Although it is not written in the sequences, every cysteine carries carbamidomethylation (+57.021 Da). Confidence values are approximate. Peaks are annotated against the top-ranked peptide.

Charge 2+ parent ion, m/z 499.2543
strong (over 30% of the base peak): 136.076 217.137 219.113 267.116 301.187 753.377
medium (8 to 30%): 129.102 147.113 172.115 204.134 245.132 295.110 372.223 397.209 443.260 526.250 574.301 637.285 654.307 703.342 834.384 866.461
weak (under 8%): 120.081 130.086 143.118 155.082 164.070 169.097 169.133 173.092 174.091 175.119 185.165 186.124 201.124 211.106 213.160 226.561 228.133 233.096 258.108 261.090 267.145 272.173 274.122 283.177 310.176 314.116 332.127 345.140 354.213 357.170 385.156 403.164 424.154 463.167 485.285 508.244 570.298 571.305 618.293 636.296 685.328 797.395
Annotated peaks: {"y1 +K": 147.113, "y2 +Y": 310.176, "y3 +S": 397.209, "y4 +E": 526.250, "y5 +Q": 654.307, "y6 +V": 753.377, "y7 +L": 866.461, "b2 +ML": 245.132, "y1-18": 129.102, "y1-17": 130.086, "y4-18": 508.244, "y5-18": 636.296, "y5-17": 637.285, "a2": 217.137, "int(QES)": 345.140, "Imm-Y": 136.076}
Sequence: MLVQESYK
Chance of being right: 80%
Other contenders: MIVQESYK, probability 20%
Leucine and isoleucine cannot be told apart here.
Neutral mass: 996.494 Da

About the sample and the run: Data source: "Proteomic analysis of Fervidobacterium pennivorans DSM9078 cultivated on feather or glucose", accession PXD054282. The biological material was derived from Fervidobacterium pennivorans DSM 9078. Sample conditions: strain: DSM 9078; genome: CP003260. Proteolytic enzyme: trypsin. Analysis was carried out on Orbitrap Exploris 480.